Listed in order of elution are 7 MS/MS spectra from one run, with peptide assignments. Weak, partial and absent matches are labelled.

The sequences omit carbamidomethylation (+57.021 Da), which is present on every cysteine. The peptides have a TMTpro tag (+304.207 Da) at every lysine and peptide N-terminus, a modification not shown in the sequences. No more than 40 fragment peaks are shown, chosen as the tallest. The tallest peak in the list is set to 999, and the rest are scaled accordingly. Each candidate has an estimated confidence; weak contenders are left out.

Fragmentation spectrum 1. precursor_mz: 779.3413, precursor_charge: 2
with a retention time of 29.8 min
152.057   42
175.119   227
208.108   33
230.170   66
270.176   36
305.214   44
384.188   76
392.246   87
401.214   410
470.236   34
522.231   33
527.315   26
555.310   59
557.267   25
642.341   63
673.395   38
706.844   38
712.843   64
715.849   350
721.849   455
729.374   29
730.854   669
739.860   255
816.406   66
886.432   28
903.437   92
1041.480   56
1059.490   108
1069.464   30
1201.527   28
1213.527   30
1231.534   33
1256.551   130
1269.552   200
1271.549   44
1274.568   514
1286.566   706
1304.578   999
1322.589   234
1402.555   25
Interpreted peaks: {"175.119": "y(1) +R", "401.214": "y(3) +PE", "392.246": "b(1) +S", "555.310": "b(2) +Y", "642.341": "b(3) +S", "729.374": "b(4) +S", "816.406": "b(5) +S", "903.437": "b(6) +S", "384.188": "y(3)-NH3", "470.236": "y(4)-H3PO4", "557.267": "y(5)-H3PO4", "1059.490": "b(8)-H3PO4", "527.315": "a(2)", "305.214": "cleaved tag"}
ID: SYSSSSSS[Phospho]PER
Chance of being right: 95%
Modified residues: phosphorylation on S8

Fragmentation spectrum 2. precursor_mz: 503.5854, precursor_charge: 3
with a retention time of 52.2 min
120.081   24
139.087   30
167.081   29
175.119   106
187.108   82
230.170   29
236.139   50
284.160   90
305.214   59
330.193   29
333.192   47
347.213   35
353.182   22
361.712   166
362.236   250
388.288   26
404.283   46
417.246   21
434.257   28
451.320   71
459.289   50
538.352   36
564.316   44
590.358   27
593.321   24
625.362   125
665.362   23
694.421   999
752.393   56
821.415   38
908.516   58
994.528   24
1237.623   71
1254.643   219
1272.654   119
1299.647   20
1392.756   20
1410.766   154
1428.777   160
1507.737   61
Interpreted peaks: {"175.119": "y(1) +R", "417.246": "y(3) +LE", "564.316": "y(4) +F", "665.362": "y(5) +T", "752.393": "y(6) +S", "434.257": "b(1) +E", "590.358": "b(2) +R", "821.415": "y(7)-H3PO4", "330.193": "b(3)-H3PO4^2", "994.528": "b(6)-H3PO4", "120.081": "immonium F", "305.214": "cleaved tag"}
ID: ERS[Phospho]STFLER
Chance of being right: 90%
Modified residues: phosphorylation on S3
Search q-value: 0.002

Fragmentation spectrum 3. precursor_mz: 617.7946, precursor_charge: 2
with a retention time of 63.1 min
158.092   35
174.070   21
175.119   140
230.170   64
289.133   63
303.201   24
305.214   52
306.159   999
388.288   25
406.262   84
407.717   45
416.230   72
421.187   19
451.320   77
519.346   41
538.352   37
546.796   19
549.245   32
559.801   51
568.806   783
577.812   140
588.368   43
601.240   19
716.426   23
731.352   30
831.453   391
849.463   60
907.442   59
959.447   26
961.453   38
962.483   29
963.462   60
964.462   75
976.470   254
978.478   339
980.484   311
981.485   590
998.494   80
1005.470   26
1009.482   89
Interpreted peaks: {"175.119": "y(1) +R", "306.159": "y(2) +M", "421.187": "y(3) +D", "549.245": "y(4) +Q", "406.262": "b(1) +T", "519.346": "b(2) +L", "158.092": "y(1)-NH3", "289.133": "y(2)-NH3", "731.352": "y(6)-H3PO4", "588.368": "b(3)-H3PO4", "716.426": "b(4)-H3PO4", "831.453": "b(5)-H3PO4", "568.806": "parent-H3PO4^2", "305.214": "cleaved tag"}
ID: TLS[Phospho]QDMR
Chance of being right: 99%
Modified residues: phosphorylation on S3
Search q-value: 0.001

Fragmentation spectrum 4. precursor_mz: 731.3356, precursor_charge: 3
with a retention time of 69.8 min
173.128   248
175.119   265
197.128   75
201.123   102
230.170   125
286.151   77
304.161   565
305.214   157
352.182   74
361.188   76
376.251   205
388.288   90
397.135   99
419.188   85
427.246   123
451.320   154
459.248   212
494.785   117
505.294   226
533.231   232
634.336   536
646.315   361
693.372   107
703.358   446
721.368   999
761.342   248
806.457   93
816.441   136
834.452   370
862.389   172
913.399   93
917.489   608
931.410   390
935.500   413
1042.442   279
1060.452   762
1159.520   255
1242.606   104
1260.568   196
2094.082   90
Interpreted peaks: {"175.119": "y(1) +R", "304.161": "y(2) +E", "419.188": "y(3) +D", "533.231": "y(4) +N", "646.315": "y(5) +L", "761.342": "y(6) +D", "862.389": "y(7) +T", "376.251": "b(1) +A", "505.294": "b(2) +E", "634.336": "b(3) +E", "721.368": "b(4) +S", "834.452": "b(5) +L", "935.500": "b(6) +T", "286.151": "y(2)-H2O", "931.410": "y(8)-H3PO4", "1060.452": "y(9)-H3PO4", "1159.520": "y(10)-H3PO4", "1260.568": "y(11)-H3PO4", "703.358": "b(4)-H2O", "816.441": "b(5)-H2O", "917.489": "b(6)-H2O", "693.372": "a(4)", "806.457": "a(5)", "173.128": "SL-CO internal", "201.123": "SL internal", "305.214": "cleaved tag"}
ID: AEESLTVES[Phospho]TDLNDER
Chance of being right: 98%
Modified residues: phosphorylation on S9
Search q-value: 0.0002

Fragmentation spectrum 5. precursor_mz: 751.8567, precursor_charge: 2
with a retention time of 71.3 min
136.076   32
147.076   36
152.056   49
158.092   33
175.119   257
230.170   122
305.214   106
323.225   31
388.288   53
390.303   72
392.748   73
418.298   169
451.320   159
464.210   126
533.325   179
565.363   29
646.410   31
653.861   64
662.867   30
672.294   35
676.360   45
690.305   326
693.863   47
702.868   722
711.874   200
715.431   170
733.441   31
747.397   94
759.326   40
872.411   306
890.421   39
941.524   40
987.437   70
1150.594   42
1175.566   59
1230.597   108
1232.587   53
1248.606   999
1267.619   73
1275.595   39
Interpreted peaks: {"175.119": "y(1) +R", "464.210": "y(4) +SSD", "690.305": "y(6) +PE", "418.298": "b(1) +I", "533.325": "b(2) +D", "646.410": "b(3) +L", "158.092": "y(1)-NH3", "672.294": "y(6)-H2O", "759.326": "y(7)-H3PO4", "872.411": "y(8)-H3PO4", "987.437": "y(9)-H3PO4", "715.431": "b(4)-H3PO4", "941.524": "b(6)-H3PO4", "390.303": "a(1)", "702.868": "parent-H3PO4^2", "305.214": "cleaved tag"}
ID: IDLS[Phospho]PESSDR
Chance of being right: 99%
Modified residues: phosphorylation on S4
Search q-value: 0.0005

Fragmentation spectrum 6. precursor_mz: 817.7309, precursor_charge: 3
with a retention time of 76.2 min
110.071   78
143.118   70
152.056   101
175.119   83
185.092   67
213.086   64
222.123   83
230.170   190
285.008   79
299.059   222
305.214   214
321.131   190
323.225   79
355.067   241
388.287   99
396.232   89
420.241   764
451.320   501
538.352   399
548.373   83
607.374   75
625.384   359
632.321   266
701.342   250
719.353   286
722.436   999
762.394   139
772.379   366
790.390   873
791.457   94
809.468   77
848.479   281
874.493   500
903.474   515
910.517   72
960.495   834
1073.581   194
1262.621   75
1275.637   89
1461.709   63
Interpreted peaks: {"451.320": "y(1) +K", "538.352": "y(2) +S", "625.384": "y(3) +S", "722.436": "y(4) +P", "420.241": "b(1) +D", "632.321": "b(3) +PD", "719.353": "b(4) +S", "790.390": "b(5) +A", "903.474": "b(6) +L", "960.495": "b(7) +G", "1073.581": "b(8) +I", "1275.637": "b(10) +SD", "1461.709": "b(12) +GE", "607.374": "y(3)-H2O", "791.457": "y(5)-H3PO4", "396.232": "y(5)-H3PO4^2", "701.342": "b(4)-H2O", "772.379": "b(5)-H2O", "762.394": "a(5)", "185.092": "PS internal", "213.086": "PD internal", "305.214": "cleaved tag"}
ID: DPDSALGISDGETS[Phospho]PSSK
Chance of being right: 70%
Other contenders: DPDSALGIS[Phospho]DGETSPSSK (prob. 15%); DPDSALGISDGET[Phospho]SPSSK (prob. 10%)
The site of the modification is ambiguous.

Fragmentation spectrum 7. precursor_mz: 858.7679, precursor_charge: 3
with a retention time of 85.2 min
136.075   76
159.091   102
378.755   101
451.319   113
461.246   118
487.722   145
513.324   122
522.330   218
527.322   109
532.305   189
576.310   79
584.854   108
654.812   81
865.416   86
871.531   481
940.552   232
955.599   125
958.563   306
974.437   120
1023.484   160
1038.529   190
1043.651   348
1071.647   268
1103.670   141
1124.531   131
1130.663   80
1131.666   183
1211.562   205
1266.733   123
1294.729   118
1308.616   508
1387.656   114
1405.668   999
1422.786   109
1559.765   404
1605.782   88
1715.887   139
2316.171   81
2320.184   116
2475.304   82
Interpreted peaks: {"461.246": "y(4)", "865.416": "y(7) +FQE", "1023.484": "y(9) +GT", "1124.531": "y(10) +T", "1211.562": "y(11) +S", "1308.616": "y(12) +P", "654.812": "y(12)^2", "1405.668": "y(13) +P", "1605.782": "y(15) +SL", "1387.656": "y(13)-H2O", "378.755": "b(4)-H3PO4^2", "871.531": "b(5)-H3PO4", "958.563": "b(6)-H3PO4", "1038.529": "b(6)-H2O", "1071.647": "b(7)-H3PO4", "576.310": "b(7)-H2O^2", "584.854": "b(8)-H3PO4^2"}
ID: RLLS[Phospho]DSLPPSTGTFQEAQSR
Chance of being right: 99%
Modified residues: phosphorylation on S4
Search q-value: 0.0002

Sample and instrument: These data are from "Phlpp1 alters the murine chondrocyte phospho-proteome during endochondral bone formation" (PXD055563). Species of origin: Mus musculus. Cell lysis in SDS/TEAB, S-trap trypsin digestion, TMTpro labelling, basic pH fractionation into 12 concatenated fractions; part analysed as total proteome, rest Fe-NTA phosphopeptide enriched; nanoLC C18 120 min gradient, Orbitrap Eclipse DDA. Experimental condition: material: chondrocytes; extract: phosphopeptide enriched (Fe-NTA); fraction: 10. enzyme=trypsin.